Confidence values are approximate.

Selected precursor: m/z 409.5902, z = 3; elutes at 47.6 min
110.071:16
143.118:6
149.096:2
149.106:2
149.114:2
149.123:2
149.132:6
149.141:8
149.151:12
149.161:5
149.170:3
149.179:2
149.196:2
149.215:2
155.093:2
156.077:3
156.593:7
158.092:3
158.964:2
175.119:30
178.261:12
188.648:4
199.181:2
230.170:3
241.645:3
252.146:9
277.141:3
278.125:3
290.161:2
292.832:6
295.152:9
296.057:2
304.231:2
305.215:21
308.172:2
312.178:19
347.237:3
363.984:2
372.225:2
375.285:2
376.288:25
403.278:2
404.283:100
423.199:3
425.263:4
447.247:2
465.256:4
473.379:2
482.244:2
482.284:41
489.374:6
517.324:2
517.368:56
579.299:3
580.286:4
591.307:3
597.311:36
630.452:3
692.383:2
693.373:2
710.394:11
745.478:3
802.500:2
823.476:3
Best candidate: (tmtpro)-VLLDGIHR [99%]
Mods: a TMTpro tag on the N-terminus | Formula: C49[13C]7H96N14[15N]2O14 | Calculated monoisotopic mass: 1225.7467 Da | Error: +1.6 ppm | Intensity explained: 76% | Bond coverage: 7 of 7 | Source protein: von Willebrand factor A domain-containing protein 8 (Vwa8, Q8CC88)
Ions assigned: 110.071 = imm(H), 156.593 = y_2²⁺, 158.092 = y_1-NH3, 175.119 = y_1, 241.645 = y_4²⁺, 295.152 = y_2-NH3, 305.215 = intact tag, 308.172 = int. GIH, 312.178 = y_2, 376.288 = a_1, 404.283 = b_1, 423.199 = int. DGIH, 425.263 = y_3, 465.256 = y_4-NH3, 482.284 = y_4, 489.374 = a_2, 517.368 = b_2, 579.299 = y_5-H2O, 580.286 = y_5-NH3, 597.311 = y_5, 630.452 = b_3, 692.383 = y_6-H2O, 693.373 = y_6-NH3, 710.394 = y_6, 745.478 = b_4, 802.500 = b_5, 823.476 = y_7

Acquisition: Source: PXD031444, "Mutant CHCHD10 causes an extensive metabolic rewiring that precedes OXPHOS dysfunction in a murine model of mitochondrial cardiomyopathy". The sample was taken from Mus musculus. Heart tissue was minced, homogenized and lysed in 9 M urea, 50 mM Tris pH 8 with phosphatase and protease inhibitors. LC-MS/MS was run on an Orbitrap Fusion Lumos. Digested with trypsin. Measured on Orbitrap Fusion Lumos (HCD).